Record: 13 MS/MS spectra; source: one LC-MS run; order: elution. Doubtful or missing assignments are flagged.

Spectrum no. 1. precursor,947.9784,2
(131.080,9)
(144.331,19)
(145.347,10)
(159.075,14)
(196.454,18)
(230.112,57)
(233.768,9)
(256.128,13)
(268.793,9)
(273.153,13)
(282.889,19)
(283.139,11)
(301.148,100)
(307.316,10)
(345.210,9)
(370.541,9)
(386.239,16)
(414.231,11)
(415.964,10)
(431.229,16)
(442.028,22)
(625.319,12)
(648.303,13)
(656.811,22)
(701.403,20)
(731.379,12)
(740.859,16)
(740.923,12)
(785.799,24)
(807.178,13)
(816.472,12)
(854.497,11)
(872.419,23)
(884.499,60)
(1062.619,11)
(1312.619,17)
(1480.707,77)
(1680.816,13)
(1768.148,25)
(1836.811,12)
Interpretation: unknown

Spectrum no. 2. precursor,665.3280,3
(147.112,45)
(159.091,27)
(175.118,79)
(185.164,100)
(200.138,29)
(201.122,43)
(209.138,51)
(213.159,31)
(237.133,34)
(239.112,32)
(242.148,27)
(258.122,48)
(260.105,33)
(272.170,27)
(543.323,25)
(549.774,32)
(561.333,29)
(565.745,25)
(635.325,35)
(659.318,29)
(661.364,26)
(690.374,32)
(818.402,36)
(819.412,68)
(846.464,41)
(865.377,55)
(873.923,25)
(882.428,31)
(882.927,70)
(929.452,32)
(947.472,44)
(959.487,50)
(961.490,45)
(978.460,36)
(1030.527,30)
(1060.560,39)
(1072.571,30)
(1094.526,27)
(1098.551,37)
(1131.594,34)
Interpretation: MQEVVSTLQIDDGSGMKR - 85%
Calculated monoisotopic mass: 1992.9609 Da | Order not fixed by the main ion series: M1-Q2, E3-Q9, G13-K17
Fragment matches:
- y1, 175.118
- b2, 260.105
- y6, 635.325
- p-H2O+++, 659.318
- y8, 865.377
- y9, 978.460

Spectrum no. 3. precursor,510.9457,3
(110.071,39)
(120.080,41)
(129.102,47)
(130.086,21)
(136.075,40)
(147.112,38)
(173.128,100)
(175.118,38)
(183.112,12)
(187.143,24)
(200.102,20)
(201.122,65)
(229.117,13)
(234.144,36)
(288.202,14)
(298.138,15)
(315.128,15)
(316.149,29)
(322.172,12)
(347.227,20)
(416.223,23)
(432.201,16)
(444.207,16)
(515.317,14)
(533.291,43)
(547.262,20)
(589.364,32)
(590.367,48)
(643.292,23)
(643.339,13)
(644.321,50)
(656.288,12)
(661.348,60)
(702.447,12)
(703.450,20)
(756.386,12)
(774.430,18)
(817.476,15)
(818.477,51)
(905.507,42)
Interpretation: AQQSLDLIQGELSK via the M+1 peak - 99%
Calculated monoisotopic mass: 1528.8097 Da | From protein: Kinectin 1 (KTN1, A0A671USX8) | Organism: Sparus aurata | Order not fixed by the main ion series: A1-Q2, Q3-L7, G10-E11
Fragment matches:
- y1-H2O, 129.102
- y1-NH3, 130.086
- y1, 147.112
- b2, 200.102
- y2, 234.144
- internal SLD-H2O, 298.138
- internal QGE, 315.128
- internal SLD, 316.149
- y6-H2O++, 322.172
- y3, 347.227
- internal QSLD, 444.207
- y5, 533.291
- y6-H2O, 643.339
- y6-NH3, 644.321
- y6, 661.348
- b7, 756.386
- y7, 774.430

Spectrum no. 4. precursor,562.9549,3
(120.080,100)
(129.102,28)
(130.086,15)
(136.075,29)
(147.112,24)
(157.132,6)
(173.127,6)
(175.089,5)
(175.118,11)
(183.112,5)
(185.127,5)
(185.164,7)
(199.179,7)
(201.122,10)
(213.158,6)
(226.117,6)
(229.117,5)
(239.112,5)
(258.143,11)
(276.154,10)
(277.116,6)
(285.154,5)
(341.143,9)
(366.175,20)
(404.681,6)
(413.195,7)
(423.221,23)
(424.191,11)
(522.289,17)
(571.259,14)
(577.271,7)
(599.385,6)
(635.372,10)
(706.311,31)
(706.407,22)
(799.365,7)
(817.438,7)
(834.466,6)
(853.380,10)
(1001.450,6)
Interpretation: VEHPNEFQALVFEK - 99%
Calculated monoisotopic mass: 1685.8413 Da | From protein: Crystallin beta-gamma domain containing 1a (crybg1a, A0A671W128) | Organism: Sparus aurata | Order not fixed by the main ion series: V1-E2, P4-N5
Fragment matches:
- immonium F, 120.080
- y1-H2O, 129.102
- y1-NH3, 130.086
- y1, 147.112
- internal AL-CO, 157.132
- internal AL, 185.127
- internal LV-CO, 185.164
- a2, 201.122
- internal LV, 213.158
- b2, 229.117
- y2-H2O, 258.143
- y2, 276.154
- internal EF, 277.116
- internal PNE, 341.143
- b3, 366.175
- y3, 423.221
- y4, 522.289
- b5, 577.271
- y5, 635.372
- b6, 706.311
- y6, 706.407
- y7-NH3, 817.438
- y7, 834.466
- b7, 853.380

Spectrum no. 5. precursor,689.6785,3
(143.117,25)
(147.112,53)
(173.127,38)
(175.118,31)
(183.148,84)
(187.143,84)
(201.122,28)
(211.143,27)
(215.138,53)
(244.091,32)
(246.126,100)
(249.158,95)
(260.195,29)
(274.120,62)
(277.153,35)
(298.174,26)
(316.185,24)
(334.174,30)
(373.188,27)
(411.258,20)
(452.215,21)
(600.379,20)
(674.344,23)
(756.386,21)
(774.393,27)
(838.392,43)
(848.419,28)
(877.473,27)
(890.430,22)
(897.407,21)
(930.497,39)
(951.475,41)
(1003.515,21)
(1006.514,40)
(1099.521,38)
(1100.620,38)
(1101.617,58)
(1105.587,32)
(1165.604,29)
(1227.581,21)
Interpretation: PITSAEQLQDDLETHELK - 85%
Calculated monoisotopic mass: 2066.0168 Da | From protein: BCL2-associated athanogene 6 (BAG6, A0A671W2E7) | Organism: Sparus aurata | Order not fixed by the main ion series: P1-I2, T3-L8, D10-L12, E13-E16
Fragment matches:
- y1, 147.112
- a2, 183.148
- b2, 211.143
- y2, 260.195
- y6, 756.386
- b9-NH3, 951.475
- y9, 1099.521
- y10, 1227.581

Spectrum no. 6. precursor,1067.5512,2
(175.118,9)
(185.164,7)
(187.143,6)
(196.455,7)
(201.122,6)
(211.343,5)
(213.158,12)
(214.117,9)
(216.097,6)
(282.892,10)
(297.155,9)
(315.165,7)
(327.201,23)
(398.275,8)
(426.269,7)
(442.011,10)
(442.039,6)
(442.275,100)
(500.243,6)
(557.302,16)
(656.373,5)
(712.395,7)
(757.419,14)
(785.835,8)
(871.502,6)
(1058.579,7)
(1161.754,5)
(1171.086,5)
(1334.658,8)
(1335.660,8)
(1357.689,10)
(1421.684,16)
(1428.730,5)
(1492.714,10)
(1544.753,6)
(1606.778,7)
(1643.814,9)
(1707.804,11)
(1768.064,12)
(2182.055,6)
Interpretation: LVNVTNASEM[Oxidation]STLTVDPAVR via the M+1 peak - 99%
Calculated monoisotopic mass: 2132.0783 Da | From protein: Filamin B (FLNB, A0A671XTP3) | Organism: Sparus aurata | Order not fixed by the main ion series: L1-V2, E9-M10, S11-L13, P17-V19
Fragment matches:
- y1, 175.118
- a2, 185.164
- internal VT, 201.122
- b2, 213.158
- internal VN, 214.117
- internal TN, 216.097
- internal NVT-H2O, 297.155
- internal NVT, 315.165
- b3, 327.201
- a4, 398.275
- b4, 426.269
- y4, 442.275
- y5, 557.302
- y6, 656.373
- b7, 712.395
- y7, 757.419
- y10, 1058.579
- y12, 1334.658
- y12 iso1, 1335.660
- y13-CH4SO, 1357.689
- y13, 1421.684
- y14-CH4SO, 1428.730
- y14, 1492.714
- y15, 1606.778
- y16-CH4SO, 1643.814
- y16, 1707.804

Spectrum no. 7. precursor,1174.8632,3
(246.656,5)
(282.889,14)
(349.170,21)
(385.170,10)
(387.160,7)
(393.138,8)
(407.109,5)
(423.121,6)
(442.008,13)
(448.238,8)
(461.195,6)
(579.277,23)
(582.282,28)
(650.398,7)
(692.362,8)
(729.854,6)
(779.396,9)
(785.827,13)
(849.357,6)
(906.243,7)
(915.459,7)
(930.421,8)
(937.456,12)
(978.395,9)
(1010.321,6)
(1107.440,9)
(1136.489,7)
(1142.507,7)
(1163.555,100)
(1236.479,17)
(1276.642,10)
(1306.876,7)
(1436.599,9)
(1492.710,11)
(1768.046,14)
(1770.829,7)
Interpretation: LIDDYGGDEEELSGGGGAGGYSELP[Oxidation]EGTSIMVDSK via the M+2 peak - 90%
Calculated monoisotopic mass: 3519.5359 Da | From protein: Purine rich element binding protein B (PURB, A0A671X7F6) | Organism: Sparus aurata | Order not fixed by the main ion series: I2-D8, L12-S13, G14-E26, G27-T28, D33-K35
Fragment matches:
- y3, 349.170
- internal DYGG, 393.138
- y4, 448.238
- y5, 579.277
- y6, 692.362
- y7, 779.396
- b8, 849.357
- y9, 937.456
- b9, 978.395
- b10, 1107.440
- y34+++, 1136.489
- b11, 1236.479
- b13, 1436.599

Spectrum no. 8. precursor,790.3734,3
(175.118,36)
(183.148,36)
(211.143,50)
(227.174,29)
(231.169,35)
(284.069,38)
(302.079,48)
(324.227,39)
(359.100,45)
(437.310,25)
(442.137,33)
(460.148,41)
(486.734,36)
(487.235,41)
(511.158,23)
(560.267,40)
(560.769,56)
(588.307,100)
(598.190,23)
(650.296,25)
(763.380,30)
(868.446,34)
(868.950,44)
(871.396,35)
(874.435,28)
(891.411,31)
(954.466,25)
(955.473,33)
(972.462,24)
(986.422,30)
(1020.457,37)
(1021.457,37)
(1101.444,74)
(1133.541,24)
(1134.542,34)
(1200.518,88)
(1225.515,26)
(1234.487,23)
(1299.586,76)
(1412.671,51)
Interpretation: C[Pyro-carbamidomethyl]SAGTSSPLLLVVDDTNHTQDR - 70%
Fragment matches:
- y1, 175.118
- internal PL-CO, 183.148
- internal PL, 211.143
- internal LL, 227.174
- b3-H2O, 284.069
- b3, 302.079
- internal PLL, 324.227
- b4, 359.100
- internal PLLL, 437.310
- b5-H2O, 442.137
- b5, 460.148
- y11++, 650.296
- y13++, 763.380
- y15++, 868.446
- y15++ iso1, 868.950
- y7, 871.396
- y17++, 955.473
- y8, 986.422
- y9, 1101.444
- y10, 1200.518
- y11, 1299.586
- y12, 1412.671

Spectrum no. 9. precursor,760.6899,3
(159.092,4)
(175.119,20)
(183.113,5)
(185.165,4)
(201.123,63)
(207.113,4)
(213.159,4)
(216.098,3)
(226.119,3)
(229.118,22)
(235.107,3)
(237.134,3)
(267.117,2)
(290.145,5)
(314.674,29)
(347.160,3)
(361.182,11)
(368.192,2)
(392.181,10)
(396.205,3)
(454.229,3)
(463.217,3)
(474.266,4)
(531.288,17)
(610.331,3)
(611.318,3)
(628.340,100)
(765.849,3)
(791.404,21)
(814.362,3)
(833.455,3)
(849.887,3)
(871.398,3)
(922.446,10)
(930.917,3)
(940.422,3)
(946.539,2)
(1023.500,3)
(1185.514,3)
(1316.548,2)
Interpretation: HVYDELGGNPSSTSAATC[Carbamidomethyl]TRR via the M+1 peak - 85%
Calculated monoisotopic mass: 2278.0397 Da | From protein: AT-rich interaction domain 5B (arid5b, A0A671YBQ8) | Organism: Sparus aurata | Order not fixed by the main ion series: H1-V2, D4-G7, N9-S12, S14-R20
Fragment matches:
- y1, 175.119
- b2, 237.134
- b7, 814.362
- b8, 871.398
- y8, 922.446
- y18++, 940.422
- y9, 1023.500

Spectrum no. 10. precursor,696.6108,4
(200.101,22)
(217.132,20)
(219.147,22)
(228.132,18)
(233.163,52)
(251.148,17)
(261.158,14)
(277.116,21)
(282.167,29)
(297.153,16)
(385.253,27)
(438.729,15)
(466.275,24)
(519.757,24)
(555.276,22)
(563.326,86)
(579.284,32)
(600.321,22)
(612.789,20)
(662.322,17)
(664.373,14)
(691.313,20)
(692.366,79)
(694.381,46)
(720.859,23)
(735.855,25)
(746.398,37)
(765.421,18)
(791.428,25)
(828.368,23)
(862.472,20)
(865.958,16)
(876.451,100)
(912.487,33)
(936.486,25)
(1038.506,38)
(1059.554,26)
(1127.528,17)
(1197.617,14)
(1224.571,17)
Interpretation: IHEAAGLPFFEVFVDAPLHVC[Carbamidomethyl]EQR via the M+2 peak - 90%
Calculated monoisotopic mass: 2780.3745 Da | From protein: 3'-phosphoadenosine 5'-phosphosulfate synthase 1 (PAPSS1, A0A671WZ79) | Organism: Sparus aurata | Order not fixed by the main ion series: I1-H2, E3-G6, P8-F9, F10-V12, P17-L18, V20-R24
Fragment matches:
- internal AAG, 200.101
- b2, 251.148
- y8++, 519.757
- y9++, 555.276
- b6, 579.284
- y10++, 612.789
- y11++, 662.322
- a7, 664.373
- y5, 691.313
- b7, 692.366
- b13-H2O++, 720.859
- y12++, 735.855
- y6, 828.368
- b9, 936.486
- y8, 1038.506
- y10, 1224.571

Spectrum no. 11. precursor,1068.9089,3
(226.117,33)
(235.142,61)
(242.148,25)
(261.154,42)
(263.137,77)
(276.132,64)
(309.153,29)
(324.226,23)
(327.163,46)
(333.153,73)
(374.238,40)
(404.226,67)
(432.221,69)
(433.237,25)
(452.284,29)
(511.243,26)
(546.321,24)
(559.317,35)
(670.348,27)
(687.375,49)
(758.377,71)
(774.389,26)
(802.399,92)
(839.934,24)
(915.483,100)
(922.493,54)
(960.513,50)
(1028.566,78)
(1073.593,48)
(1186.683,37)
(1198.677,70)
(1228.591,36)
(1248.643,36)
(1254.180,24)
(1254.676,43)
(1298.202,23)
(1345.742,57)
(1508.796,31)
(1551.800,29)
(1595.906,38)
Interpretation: YVVTFSPLLDTKEDPQAIIIWDILTGQK via the M+1 peak - 30%; YVVTFSPLLDTKEDPQ[Deamidated]AIIIWDILTGQK - 20%
Fragment matches for the leading candidate:
- a2, 235.142
- b2, 263.137
- internal PLL, 324.226
- y4, 433.237
- y5, 546.321
- y8, 960.513
- y9, 1073.593
- y10, 1186.683
- y22++, 1254.180
- y22++ iso1, 1254.676
- y14, 1595.906

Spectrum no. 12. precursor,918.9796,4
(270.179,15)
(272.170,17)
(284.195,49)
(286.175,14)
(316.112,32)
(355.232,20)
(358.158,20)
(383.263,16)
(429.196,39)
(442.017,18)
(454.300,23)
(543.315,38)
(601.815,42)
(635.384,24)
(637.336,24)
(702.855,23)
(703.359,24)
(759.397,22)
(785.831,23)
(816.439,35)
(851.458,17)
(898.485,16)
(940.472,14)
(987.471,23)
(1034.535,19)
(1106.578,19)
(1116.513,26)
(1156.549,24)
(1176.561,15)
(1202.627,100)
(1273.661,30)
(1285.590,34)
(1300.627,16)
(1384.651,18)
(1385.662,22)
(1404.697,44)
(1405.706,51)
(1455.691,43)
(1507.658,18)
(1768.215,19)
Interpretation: LDEALESALRSDLEDVTLALIMAPAHFDAYLLR via the M+1 peak - 90%
Calculated monoisotopic mass: 3670.8916 Da | From protein: Annexin (LOC115592787, A0A671XRZ8) | Organism: Sparus aurata | Order not fixed by the main ion series: L1-E3, L5-D12, L13-L18, A19-L20, P24-A25, H26-D28, A29-R33
Fragment matches:
- internal TLA, 286.175
- internal DEA, 316.112
- b3, 358.158
- b4, 429.196
- y10++, 601.815
- y5, 635.384
- y11++, 637.336
- y12++, 702.855
- y12++ iso1, 703.359
- y13++, 759.397
- y15++, 851.458
- y8, 1034.535
- y10, 1202.627
- y11, 1273.661
- b12, 1300.627
- y12, 1404.697
- y12 iso1, 1405.706

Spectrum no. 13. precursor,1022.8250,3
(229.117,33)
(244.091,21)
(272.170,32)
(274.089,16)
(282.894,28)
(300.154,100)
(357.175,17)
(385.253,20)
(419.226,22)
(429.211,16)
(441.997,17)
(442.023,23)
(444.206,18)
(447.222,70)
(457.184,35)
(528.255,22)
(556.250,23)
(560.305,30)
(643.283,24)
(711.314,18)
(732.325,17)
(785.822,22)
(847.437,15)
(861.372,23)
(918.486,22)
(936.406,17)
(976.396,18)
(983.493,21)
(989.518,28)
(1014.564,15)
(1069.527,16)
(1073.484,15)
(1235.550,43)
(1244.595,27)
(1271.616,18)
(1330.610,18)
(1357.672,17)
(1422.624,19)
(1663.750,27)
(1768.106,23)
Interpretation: DLAFIQDPDGYWIEILSPNNM[Oxidation]VSLMAP via the M+1 peak - 55%
Fragment matches:
- b2, 229.117
- b3, 300.154
- internal IQD, 357.175
- a4, 419.226
- b4-H2O, 429.211
- b4, 447.222
- b5, 560.305
- y8-NH3, 861.372
- b11, 1235.550
- b14, 1663.750

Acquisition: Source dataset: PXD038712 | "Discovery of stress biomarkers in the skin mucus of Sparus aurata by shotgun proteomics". The sample is from Sparus aurata. Experimental condition: material: skin mucus; treatment: hypoxia. Proteolysis: trypsin. For these measurements the instrument was Q Exactive.